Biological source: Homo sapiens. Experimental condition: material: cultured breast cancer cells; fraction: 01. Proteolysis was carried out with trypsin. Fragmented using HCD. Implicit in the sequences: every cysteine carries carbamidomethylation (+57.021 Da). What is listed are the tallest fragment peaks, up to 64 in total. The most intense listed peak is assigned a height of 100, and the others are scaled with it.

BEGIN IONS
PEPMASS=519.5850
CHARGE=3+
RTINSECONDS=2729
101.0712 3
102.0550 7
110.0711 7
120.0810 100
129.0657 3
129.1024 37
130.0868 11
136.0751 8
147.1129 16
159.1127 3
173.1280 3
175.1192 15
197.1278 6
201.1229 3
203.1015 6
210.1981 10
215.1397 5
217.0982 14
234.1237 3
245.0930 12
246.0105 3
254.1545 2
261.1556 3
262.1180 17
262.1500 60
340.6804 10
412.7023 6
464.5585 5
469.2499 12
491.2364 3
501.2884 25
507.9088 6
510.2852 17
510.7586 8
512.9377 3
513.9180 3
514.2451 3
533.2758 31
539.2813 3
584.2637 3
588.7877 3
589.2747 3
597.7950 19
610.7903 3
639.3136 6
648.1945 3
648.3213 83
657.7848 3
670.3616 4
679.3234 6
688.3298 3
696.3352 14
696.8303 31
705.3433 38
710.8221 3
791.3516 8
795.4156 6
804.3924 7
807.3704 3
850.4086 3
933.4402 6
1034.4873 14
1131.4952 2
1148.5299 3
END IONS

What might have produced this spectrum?
FNTEQIQYRDSR
Conf.: high

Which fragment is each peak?
101.0712 (immonium Q) | 102.0550 (immonium E) | 120.0810 (immonium F) | 136.0751 (immonium Y) | 175.1192 (y(1)) | 234.1237 (a(2)) | 245.0930 (b(2)-NH3) | 262.1180 (b(2)) | 262.1500 (y(2)) | 412.7023 (y(6)²⁺) | 469.2499 (y(7)²⁺) | 513.9180 (prec-NH3³⁺) | 533.2758 (y(4)) | 588.7877 (y(9)-H2O²⁺) | 589.2747 (y(9)-NH3²⁺) | 597.7950 (y(9)²⁺) | 639.3136 (y(10)-H2O²⁺) | 648.3213 (y(10)²⁺) | 679.3234 (y(5)-NH3) | 696.3352 (y(5)) | 696.8303 (y(11)-NH3²⁺) | 705.3433 (y(11)²⁺) | 807.3704 (y(6)-NH3)

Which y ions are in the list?
y1, y2, y4, y5, y6, y7, y9, y10 and y11.